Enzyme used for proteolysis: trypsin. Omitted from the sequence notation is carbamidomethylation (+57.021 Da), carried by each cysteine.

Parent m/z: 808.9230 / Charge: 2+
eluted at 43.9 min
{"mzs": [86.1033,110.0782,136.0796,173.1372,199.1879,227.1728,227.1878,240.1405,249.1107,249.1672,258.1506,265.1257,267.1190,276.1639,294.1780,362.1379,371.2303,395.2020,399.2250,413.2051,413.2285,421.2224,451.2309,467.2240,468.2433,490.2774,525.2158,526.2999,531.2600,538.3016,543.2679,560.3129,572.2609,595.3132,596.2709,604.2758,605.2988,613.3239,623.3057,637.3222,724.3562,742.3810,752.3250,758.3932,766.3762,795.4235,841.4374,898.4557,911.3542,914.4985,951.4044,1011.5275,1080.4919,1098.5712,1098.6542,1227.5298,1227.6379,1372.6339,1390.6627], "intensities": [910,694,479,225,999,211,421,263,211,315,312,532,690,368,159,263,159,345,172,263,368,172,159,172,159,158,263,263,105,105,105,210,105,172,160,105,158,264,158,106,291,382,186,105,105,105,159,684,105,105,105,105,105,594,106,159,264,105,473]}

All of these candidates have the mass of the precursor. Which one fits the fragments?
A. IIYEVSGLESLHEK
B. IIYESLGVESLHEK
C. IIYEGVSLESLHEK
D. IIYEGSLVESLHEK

Best fit: B

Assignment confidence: firm, 99%
Fragment ions: 199.1879 -> a2 | 227.1728 -> b2 | 258.1506 -> y2-18 | 276.1639 -> y2 | 395.2020 -> y3-18 | 399.2250 -> int. LGVE | 413.2051 -> y3 | 421.2224 -> y7^2 | 467.2240 -> int. ESLH | 526.2999 -> y4 | 595.3132 -> y5-18 | 605.2988 -> y11-18^2 | 613.3239 -> y5 | 724.3562 -> y6-18 | 742.3810 -> y6 | 758.3932 -> b7-18 | 841.4374 -> y7 | 898.4557 -> y8 | 1011.5275 -> y9 | 1098.5712 -> y10 | 1227.6379 -> y11 | 1372.6339 -> y12-18 | 1390.6627 -> y12